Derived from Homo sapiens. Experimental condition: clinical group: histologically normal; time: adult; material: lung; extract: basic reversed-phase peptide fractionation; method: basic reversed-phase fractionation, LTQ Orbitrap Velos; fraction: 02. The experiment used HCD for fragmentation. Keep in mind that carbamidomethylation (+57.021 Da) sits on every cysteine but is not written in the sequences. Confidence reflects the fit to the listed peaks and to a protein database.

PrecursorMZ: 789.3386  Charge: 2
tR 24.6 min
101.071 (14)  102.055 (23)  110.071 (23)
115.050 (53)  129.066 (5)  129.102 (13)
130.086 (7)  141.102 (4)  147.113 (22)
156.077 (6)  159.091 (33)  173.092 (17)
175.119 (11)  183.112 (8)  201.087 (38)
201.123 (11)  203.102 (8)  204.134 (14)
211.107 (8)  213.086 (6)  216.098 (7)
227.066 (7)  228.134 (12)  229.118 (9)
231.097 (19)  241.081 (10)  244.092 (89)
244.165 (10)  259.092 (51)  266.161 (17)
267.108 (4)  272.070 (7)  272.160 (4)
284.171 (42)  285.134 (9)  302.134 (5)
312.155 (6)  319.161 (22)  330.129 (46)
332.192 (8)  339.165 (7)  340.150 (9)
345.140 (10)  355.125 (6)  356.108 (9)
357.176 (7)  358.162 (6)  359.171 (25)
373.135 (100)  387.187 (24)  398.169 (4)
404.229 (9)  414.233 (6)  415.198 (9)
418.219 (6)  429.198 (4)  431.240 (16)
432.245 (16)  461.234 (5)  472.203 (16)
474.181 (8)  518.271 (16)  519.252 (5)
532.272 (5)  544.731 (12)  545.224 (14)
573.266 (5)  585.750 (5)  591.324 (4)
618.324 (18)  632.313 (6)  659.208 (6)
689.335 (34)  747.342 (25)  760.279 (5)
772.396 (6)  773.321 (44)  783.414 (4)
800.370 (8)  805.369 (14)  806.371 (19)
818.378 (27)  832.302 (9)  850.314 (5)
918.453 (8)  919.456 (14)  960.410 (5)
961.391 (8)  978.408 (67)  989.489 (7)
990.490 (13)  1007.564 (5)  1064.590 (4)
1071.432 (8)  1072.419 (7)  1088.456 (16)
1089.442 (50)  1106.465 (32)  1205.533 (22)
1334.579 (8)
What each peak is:
immonium Q 101.07
immonium E 102.06
immonium H 110.07
b1 115.05
y1-18 129.10
y1-17 130.09
y1 147.11
int. EV-28 201.12
int. EV-18 211.11
a2 216.10
int. VQ 228.13
int. EV 229.12
int. EE-28 231.10
int. EE-18 241.08
b2 244.09
int. EE 259.09
y2-18 266.16
y2 284.17
int. FH 285.13
int. EVQ-18 339.17
int. EEV-18 340.15
a3 345.14
b3-18 355.13
int. EVQ 357.18
int. EEV 358.16
b3 373.14
y3 431.24
b4 472.20
y4 518.27
y9-18^2+ 544.73
y9-17^2+ 545.22
y5 632.31
y6 689.34
y7-18 800.37
y7 818.38
y8 978.41
y9-18 1088.46
y9-17 1089.44
y9 1106.47
y10 1205.53
y11 1334.58
Interpretation: (carb)-AEEVQCEGNSFHK
Estimated probability: 0.99
Mods: carbamylation on the N-terminus | Chemical formula: C64H96N20O25S | Monoisotopic mass: 1576.6576 Da | Precursor mass error: +3.2 ppm | Share of listed intensity explained: 59% | Species: Homo sapiens